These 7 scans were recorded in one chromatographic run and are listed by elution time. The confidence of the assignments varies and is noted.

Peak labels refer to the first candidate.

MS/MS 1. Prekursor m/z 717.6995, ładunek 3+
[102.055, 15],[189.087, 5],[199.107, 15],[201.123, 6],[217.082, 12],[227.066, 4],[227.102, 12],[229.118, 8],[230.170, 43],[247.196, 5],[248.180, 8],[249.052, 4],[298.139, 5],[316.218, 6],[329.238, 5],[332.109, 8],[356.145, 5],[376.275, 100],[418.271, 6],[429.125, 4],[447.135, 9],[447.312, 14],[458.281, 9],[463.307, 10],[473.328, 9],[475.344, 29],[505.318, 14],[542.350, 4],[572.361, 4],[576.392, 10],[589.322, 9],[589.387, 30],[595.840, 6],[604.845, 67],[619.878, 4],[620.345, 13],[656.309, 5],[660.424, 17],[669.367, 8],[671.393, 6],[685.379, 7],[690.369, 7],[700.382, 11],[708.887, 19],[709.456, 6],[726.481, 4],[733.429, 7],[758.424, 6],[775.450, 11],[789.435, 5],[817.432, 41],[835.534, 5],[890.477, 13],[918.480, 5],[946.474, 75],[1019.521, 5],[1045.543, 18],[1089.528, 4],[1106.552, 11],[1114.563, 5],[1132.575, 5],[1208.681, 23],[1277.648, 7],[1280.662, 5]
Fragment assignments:
* 102.055 = imm E
* 189.087 = SE-CO internal
* 201.123 = EV-CO internal
* 217.082 = SE internal
* 229.118 = EV internal
* 230.170 = whole tag
* 329.238 = b1
* 332.109 = SED internal
* 376.275 = y1
* 447.135 = SEDD internal
* 458.281 = b2
* 475.344 = y2
* 572.361 = y3-NH3
* 589.322 = b3
* 589.387 = y3
* 660.424 = y4
* 758.424 = y5-NH3
* 775.450 = y5
* 789.435 = a5
* 817.432 = b5
* 890.477 = y6
* 918.480 = a6
* 946.474 = b6
* 1019.521 = y7
* 1045.543 = b7
* 1089.528 = y8-NH3
* 1106.552 = y8
* 1114.563 = b8-H2O
* 1132.575 = b8
Sequence: [TMT6plex]-VEMEVEVSEDDANVK[TMT6plex] [secure]
Bond coverage: 13 of 14
Protein: Myosin-binding protein C, slow-type (Mybpc1, A0A571BEN1)

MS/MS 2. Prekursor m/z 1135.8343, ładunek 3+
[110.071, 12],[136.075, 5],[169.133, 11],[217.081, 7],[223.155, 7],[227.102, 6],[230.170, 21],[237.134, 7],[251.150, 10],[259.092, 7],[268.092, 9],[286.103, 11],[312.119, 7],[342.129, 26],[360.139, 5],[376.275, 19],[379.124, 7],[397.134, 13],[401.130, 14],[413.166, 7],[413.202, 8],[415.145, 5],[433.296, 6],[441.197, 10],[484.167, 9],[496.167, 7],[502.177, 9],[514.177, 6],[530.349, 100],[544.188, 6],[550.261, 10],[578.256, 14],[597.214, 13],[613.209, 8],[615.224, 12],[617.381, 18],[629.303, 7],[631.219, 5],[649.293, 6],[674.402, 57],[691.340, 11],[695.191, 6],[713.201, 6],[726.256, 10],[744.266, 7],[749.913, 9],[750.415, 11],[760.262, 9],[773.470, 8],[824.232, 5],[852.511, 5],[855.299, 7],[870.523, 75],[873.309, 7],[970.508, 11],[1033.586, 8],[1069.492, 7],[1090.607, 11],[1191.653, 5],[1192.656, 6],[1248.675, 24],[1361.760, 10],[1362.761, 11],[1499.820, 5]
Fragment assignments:
* 110.071 = imm H
* 136.075 = imm Y
* 217.081 = SE internal
* 223.155 = HL-CO internal
* 227.102 = PE internal
* 230.170 = whole tag
* 237.134 = VH internal
* 251.150 = HL internal
* 259.092 = EE internal
* 312.119 = b3-H2O
* 342.129 = PED internal
* 360.139 = TEE internal
* 376.275 = y1
* 413.166 = DAPE internal
* 433.296 = y2
* 441.197 = PEDV internal
* 514.177 = b5-H3PO4
* 530.349 = y3
* 578.256 = PEDVH internal
* 615.224 = b6-H3PO4
* 617.381 = y4
* 674.402 = y5
* 691.340 = PEDVHL internal
* 695.191 = b6-H2O
* 713.201 = b6
* 744.266 = b7-H3PO4
* 749.913 = y13^2+
* 750.415 = y13^2+ isotope
* 773.470 = y6
* 824.232 = b7-H2O
* 852.511 = y7-H2O
* 870.523 = y7
* 873.309 = b8-H3PO4
* 1033.586 = y8
* 1090.607 = y9
* 1191.653 = y10
* 1192.656 = y10 isotope
* 1248.675 = y11
* 1361.760 = y12
* 1362.761 = y12 isotope
Sequence: [Acetyl]-ASES[Phospho]DTEEFYDAPEDVHLGTGYPVGSPGK[TMT6plex] [uncertain]; alternatively [Acetyl]-AS[Phospho]ESDTEEFYDAPEDVHLGTGYPVGSPGK[TMT6plex] [uncertain]; alternatively [Acetyl]-ASESDT[Phospho]EEFYDAPEDVHLGTGYPVGSPGK[TMT6plex] [outside chance]
Protein: WD repeat-containing protein 44 (Wdr44, Q6NVE8)

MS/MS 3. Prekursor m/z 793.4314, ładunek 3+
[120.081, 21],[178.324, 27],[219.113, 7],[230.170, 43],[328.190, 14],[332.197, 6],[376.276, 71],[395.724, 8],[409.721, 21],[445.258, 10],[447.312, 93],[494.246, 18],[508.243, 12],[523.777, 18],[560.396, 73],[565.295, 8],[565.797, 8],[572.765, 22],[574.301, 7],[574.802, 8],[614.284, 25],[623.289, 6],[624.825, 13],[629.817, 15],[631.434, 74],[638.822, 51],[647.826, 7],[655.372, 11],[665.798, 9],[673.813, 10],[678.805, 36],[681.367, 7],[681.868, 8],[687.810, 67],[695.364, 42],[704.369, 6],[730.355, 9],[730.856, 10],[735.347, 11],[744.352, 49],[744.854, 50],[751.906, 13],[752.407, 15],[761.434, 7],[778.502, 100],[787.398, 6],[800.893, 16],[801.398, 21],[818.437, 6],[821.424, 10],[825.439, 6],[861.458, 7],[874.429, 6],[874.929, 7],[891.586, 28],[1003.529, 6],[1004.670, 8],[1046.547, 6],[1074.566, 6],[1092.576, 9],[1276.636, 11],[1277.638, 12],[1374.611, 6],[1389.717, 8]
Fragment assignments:
* 120.081 = imm F
* 219.113 = FA internal
* 230.170 = whole tag
* 328.190 = b4-H3PO4^2+
* 332.197 = IFA internal
* 376.276 = y1
* 409.721 = b5-H3PO4^2+
* 447.312 = y2
* 508.243 = b6^2+
* 523.777 = b7-H3PO4^2+
* 560.396 = y3
* 572.765 = b7^2+
* 574.301 = b8-H3PO4^2+
* 574.802 = b8-H3PO4^2+ isotope
* 614.284 = b8-H2O^2+
* 623.289 = b8^2+
* 631.434 = y4
* 638.822 = b9-H3PO4^2+
* 655.372 = b4-H3PO4
* 678.805 = b9-H2O^2+
* 687.810 = b9^2+
* 695.364 = b10-H3PO4^2+
* 744.352 = b10^2+
* 744.854 = b10^2+ isotope
* 751.906 = b11-H3PO4^2+
* 752.407 = b11-H3PO4^2+ isotope
* 778.502 = y5
* 800.893 = b11^2+
* 801.398 = b11^2+ isotope
* 818.437 = b5-H3PO4
* 825.439 = b12-H3PO4^2+
* 874.429 = b12^2+
* 874.929 = b12^2+ isotope
* 891.586 = y6
* 1004.670 = y7
* 1046.547 = b7-H3PO4
* 1276.636 = b9-H3PO4
* 1277.638 = b9-H3PO4 isotope
* 1374.611 = b9
* 1389.717 = b10-H3PO4
Sequence: [TMT6plex]-ARES[Phospho]YVETELIFALAK[TMT6plex] [secure]
Bond coverage: 10 of 15

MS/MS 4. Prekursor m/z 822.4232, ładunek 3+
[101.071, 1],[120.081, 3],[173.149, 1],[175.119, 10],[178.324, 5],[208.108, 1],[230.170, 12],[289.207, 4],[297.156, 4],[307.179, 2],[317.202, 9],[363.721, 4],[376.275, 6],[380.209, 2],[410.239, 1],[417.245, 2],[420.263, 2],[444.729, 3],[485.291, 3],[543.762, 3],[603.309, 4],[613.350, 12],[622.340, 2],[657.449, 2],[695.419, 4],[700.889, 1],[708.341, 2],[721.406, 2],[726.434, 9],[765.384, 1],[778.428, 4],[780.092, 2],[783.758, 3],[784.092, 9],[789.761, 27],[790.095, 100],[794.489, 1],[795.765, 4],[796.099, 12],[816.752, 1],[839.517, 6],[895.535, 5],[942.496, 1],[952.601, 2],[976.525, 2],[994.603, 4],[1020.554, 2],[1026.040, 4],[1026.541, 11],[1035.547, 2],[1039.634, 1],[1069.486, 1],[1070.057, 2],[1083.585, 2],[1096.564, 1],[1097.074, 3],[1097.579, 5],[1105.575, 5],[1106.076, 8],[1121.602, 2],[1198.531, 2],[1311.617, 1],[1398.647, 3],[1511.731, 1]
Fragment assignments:
* 101.071 = imm Q
* 175.119 = y1
* 230.170 = whole tag
* 289.207 = a1
* 297.156 = PAQ internal
* 317.202 = b1
* 380.209 = y6^2+
* 410.239 = PAQI internal
* 417.245 = y3
* 444.729 = y7^2+
* 485.291 = b3
* 543.762 = y9-H3PO4^2+
* 603.309 = y5
* 613.350 = b4
* 708.341 = y12-H3PO4^2+
* 726.434 = b5
* 789.761 = p-H3PO4^3+
* 816.752 = p-NH3^3+
* 839.517 = b6
* 952.601 = b7
* 1026.040 = y18-H3PO4^2+
* 1026.541 = y18-H3PO4^2+ isotope
* 1039.634 = b8
* 1097.074 = b18-H3PO4^2+
* 1097.579 = b18-H3PO4^2+ isotope
Sequence: [TMT6plex]-SPAQILISLES[Phospho]EERGELER [secure]
Bond coverage: 12 of 18
Protein: Dystrophin (Dmd, P11531)

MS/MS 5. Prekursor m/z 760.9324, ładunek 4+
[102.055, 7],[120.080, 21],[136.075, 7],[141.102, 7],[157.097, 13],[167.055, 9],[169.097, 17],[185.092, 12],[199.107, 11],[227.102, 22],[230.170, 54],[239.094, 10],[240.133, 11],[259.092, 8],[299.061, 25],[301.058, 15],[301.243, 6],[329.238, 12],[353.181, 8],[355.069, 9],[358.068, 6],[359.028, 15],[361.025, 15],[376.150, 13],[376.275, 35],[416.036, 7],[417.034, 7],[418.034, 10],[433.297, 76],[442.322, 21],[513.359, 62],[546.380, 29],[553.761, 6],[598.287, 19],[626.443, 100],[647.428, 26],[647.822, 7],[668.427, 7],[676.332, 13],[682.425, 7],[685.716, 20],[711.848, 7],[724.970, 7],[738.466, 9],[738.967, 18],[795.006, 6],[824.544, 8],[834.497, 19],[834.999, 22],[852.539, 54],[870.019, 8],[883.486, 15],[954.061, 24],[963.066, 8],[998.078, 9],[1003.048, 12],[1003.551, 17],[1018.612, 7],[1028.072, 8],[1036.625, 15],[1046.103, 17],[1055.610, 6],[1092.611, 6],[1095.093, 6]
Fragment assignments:
* 102.055 = imm E
* 141.102 = PA-CO internal
* 157.097 = PS-CO internal
* 169.097 = PA internal
* 185.092 = PS internal
* 199.107 = PT internal
* 227.102 = PE internal
* 230.170 = whole tag
* 240.133 = PAA internal
* 301.243 = a1
* 329.238 = b1
* 353.181 = PSPA internal
* 376.275 = y1
* 433.297 = y2
* 442.322 = b2
* 513.359 = b3
* 546.380 = y3
* 626.443 = b4
* 647.428 = y4
* 824.544 = a6
* 834.497 = y13-H3PO4^2+
* 834.999 = y13-H3PO4^2+ isotope
* 852.539 = b6
* 870.019 = y14-H3PO4^2+
* 883.486 = y13^2+
* 954.061 = y16-H3PO4^2+
* 1003.048 = y16^2+
* 1003.551 = y16^2+ isotope
* 1018.612 = b8-H2O
* 1036.625 = b8
* 1046.103 = y18-H3PO4^2+
* 1095.093 = y18^2+
Sequence: [TMT6plex]-VLALPEPSPAAPTLRS[Phospho]ELELTLGK[TMT6plex] [uncertain]; alternatively [TMT6plex]-VLALPEPSPAAPT[Phospho]LRSELELTLGK[TMT6plex] [outside chance]
Protein: Plectin (Plec, Q9QXS1)

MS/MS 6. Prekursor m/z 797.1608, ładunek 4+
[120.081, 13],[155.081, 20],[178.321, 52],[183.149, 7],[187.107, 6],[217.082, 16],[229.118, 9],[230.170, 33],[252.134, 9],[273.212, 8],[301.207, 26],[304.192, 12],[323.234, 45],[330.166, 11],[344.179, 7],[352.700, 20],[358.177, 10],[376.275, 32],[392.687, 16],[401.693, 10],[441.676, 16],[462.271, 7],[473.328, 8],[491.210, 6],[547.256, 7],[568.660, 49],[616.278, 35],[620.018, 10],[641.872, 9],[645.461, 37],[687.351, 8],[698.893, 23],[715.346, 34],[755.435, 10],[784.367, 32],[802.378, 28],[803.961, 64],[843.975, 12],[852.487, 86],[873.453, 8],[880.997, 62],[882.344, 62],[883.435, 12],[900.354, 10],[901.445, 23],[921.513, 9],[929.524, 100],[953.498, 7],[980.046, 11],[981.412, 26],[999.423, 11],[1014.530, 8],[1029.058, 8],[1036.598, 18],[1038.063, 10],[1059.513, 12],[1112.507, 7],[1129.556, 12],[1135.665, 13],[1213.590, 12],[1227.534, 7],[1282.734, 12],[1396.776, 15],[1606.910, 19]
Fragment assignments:
* 120.081 = imm F
* 155.081 = PG internal
* 187.107 = VS internal
* 217.082 = DT internal
* 229.118 = LD internal
* 230.170 = whole tag
* 252.134 = PGP internal
* 273.212 = a1
* 301.207 = b1
* 323.234 = y3^2+
* 330.166 = LDT internal
* 376.275 = y1
* 462.271 = PGPPI internal
* 491.210 = VFED internal
* 547.256 = b3
* 568.660 = y12^3+
* 616.278 = b4-H3PO4
* 620.018 = y14^3+
* 641.872 = y8^2+
* 645.461 = y3
* 698.893 = y9^2+
* 715.346 = b5-H3PO4
* 755.435 = y10^2+
* 802.378 = b6-H3PO4
* 803.961 = y11^2+
* 843.975 = y12-NH3^2+
* 852.487 = y12^2+
* 880.997 = y13^2+
* 882.344 = b6-H2O
* 900.354 = b6
* 901.445 = b7-H3PO4
* 929.524 = y14^2+
* 980.046 = y15^2+
* 981.412 = b7-H2O
* 999.423 = b7
* 1014.530 = b8-H3PO4
* 1036.598 = y6
* 1112.507 = b8
* 1129.556 = b9-H3PO4
* 1135.665 = y7
* 1227.534 = b9
* 1282.734 = y8
* 1396.776 = y9
* 1606.910 = y11
Sequence: [TMT6plex]-APC[Methylthio]S[Phospho]VSVLDTPGPPINFVFEDIRK[TMT6plex] [secure]
Bond coverage: 17 of 23
Protein: Titin (Ttn, A2ASS6)

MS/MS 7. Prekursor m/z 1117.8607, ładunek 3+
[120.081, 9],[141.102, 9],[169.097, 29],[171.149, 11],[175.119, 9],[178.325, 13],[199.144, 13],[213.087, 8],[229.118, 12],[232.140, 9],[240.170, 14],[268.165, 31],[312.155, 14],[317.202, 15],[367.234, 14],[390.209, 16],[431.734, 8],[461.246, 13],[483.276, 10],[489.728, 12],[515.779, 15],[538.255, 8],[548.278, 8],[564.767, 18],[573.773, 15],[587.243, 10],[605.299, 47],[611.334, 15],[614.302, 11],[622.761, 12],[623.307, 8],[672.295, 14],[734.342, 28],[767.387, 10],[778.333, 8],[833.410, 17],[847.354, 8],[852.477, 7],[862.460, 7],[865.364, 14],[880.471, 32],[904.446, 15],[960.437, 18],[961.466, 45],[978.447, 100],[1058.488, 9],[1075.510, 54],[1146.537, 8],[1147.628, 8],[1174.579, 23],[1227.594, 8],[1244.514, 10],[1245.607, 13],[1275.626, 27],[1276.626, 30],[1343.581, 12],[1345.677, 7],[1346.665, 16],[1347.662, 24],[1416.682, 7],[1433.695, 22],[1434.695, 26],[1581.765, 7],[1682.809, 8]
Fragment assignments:
* 120.081 = imm F
* 141.102 = PA-CO internal
* 169.097 = PA internal
* 171.149 = VV-CO internal
* 175.119 = y1
* 199.144 = VV internal
* 229.118 = VE internal
* 232.140 = y2
* 268.165 = PAV internal
* 317.202 = b1
* 367.234 = PAVV internal
* 390.209 = y4
* 461.246 = y5
* 483.276 = b3-H3PO4
* 538.255 = y12^2+
* 548.278 = y6
* 605.299 = y7
* 611.334 = b4-H3PO4
* 734.342 = y8
* 778.333 = b5-H3PO4
* 833.410 = y9
* 865.364 = b6-H3PO4
* 904.446 = y10
* 961.466 = y11
* 978.447 = b7-H3PO4
* 1058.488 = y12-NH3
* 1075.510 = y12
* 1146.537 = b9-H3PO4
* 1174.579 = y13
* 1244.514 = b9
* 1245.607 = b10-H3PO4
* 1275.626 = y14
* 1276.626 = y14 isotope
* 1343.581 = b10
* 1346.665 = y15
* 1347.662 = y15 isotope
* 1433.695 = y16
* 1434.695 = y16 isotope
Sequence: [TMT6plex]-SPS[Phospho]QS[Phospho]SLPAVVVETFSATVNGAVEGSAGTGR [uncertain]; alternatively [TMT6plex]-SPS[Phospho]QSS[Phospho]LPAVVVETFSATVNGAVEGSAGTGR [outside chance]
Protein: Bridging integrator 1 (Bin1, A0A3Q4EBK4)

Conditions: Origin (species): Mus musculus. The sample: strain: C57BL/6J; material: quadriceps muscle; extract: TiO2 phosphopeptide enrichment (acetyl-lysine flow-through); sex: female; mixed groups: young, aged, aged + Corylin, pooled reference. Proteins were cut into peptides with trypsin. Mass spectrometer: Orbitrap Fusion Lumos.